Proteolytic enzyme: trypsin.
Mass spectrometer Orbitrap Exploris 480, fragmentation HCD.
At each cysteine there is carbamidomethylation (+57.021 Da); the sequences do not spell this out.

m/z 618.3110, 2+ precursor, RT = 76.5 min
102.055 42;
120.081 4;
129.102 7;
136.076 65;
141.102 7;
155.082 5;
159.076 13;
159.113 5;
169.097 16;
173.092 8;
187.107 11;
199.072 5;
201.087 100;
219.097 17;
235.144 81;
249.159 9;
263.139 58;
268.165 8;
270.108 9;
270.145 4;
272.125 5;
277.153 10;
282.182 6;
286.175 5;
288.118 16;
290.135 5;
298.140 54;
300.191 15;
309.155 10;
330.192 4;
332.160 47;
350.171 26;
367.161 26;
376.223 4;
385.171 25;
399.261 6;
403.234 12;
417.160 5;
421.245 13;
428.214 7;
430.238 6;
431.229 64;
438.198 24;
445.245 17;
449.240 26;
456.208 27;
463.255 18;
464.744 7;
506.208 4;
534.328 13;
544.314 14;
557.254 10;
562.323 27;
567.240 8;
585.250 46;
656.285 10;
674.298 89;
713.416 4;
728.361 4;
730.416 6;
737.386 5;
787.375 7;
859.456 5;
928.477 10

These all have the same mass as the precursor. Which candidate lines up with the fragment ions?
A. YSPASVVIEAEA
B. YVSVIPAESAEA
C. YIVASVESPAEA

Answer: B, YVSVIPAESAEA. b and y ions that find a matching peak: 2 for A, 11 for B and 4 for C.

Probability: 99%
Peaks accounted for: 219.097 is y2, 290.135 is y3, 506.208 is y5, 674.298 is y7, 787.375 is y8, 263.139 is b2, 350.171 is b3, 449.240 is b4, 562.323 is b5, 730.416 is b7, 859.456 is b8, 201.087 is y2-H2O, 272.125 is y3-H2O, 656.285 is y7-H2O, 332.160 is b3-H2O, 431.229 is b4-H2O, 544.314 is b5-H2O, 928.477 is b9-H2O, 235.144 is a2, 421.245 is a4, 534.328 is a5, 141.102 is PA-CO internal, 159.076 is SA internal, 159.113 is VS-CO internal, 169.097 is PA internal, 187.107 is VS internal, 268.165 is VSV-H2O internal, 270.108 is AES-H2O internal, 282.182 is IPA internal, 286.175 is VSV internal, 288.118 is AES internal, 298.140 is PAE internal, 300.191 is SVI internal, 385.171 is PAES internal, 399.261 is VSVI internal, 417.160 is ESAE internal, 456.208 is PAESA internal, 585.250 is PAESAE internal, 102.055 is imm E, 136.076 is imm Y